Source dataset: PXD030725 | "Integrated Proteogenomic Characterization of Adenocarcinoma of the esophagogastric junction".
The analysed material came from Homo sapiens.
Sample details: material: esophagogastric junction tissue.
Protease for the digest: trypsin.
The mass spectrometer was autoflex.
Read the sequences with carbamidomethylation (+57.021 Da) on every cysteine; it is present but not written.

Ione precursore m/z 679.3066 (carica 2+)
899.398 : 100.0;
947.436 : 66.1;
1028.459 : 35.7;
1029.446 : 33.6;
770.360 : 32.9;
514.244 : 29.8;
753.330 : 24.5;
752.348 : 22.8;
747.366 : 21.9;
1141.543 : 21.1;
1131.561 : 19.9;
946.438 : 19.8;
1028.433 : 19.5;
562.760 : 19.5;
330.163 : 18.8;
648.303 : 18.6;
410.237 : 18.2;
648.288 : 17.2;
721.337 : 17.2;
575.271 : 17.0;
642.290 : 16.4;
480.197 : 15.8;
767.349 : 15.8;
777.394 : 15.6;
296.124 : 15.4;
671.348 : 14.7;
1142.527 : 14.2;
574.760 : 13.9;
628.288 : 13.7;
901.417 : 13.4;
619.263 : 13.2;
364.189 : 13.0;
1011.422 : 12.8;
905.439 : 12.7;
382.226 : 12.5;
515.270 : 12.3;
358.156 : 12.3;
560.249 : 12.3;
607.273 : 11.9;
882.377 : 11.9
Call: SELEEQQMHLN, 99%
Precursor error: +0.5 ppm
Bond coverage: 6 of 10
Source protein: Cytoplasmic dynein 1 heavy chain 1 (DYNC1H1, Q14204)
Residues: 3192-3202
Species: Homo sapiens
Observed mass: 1356.599 Da
Residues the ladder does not order: S1-E2, M8-N11
Marked peaks:
899.398 : 100.0 "y7";
947.436 : 66.1 "unknown";
1028.459 : 35.7 "y8";
1029.446 : 33.6 "unknown";
770.360 : 32.9 "y6";
514.244 : 29.8 "y4";
753.330 : 24.5 "y6-NH3";
752.348 : 22.8 "unknown";
747.366 : 21.9 "unknown";
1141.543 : 21.1 "y9";
1131.561 : 19.9 "unknown";
946.438 : 19.8 "unknown";
1028.433 : 19.5 "unknown";
562.760 : 19.5 "y9-NH3²⁺";
330.163 : 18.8 "b3";
648.303 : 18.6 "unknown";
410.237 : 18.2 "unknown";
648.288 : 17.2 "unknown";
721.337 : 17.2 "unknown";
575.271 : 17.0 "unknown";
642.290 : 16.4 "y5";
480.197 : 15.8 "unknown";
767.349 : 15.8 "unknown";
777.394 : 15.6 "unknown";
296.124 : 15.4 "unknown";
671.348 : 14.7 "unknown";
1142.527 : 14.2 "unknown";
574.760 : 13.9 "unknown";
628.288 : 13.7 "unknown";
901.417 : 13.4 "unknown";
619.263 : 13.2 "unknown";
364.189 : 13.0 "unknown";
1011.422 : 12.8 "y8-NH3";
905.439 : 12.7 "unknown";
382.226 : 12.5 "unknown";
515.270 : 12.3 "unknown";
358.156 : 12.3 "unknown";
560.249 : 12.3 "unknown";
607.273 : 11.9 "unknown";
882.377 : 11.9 "y7-NH3"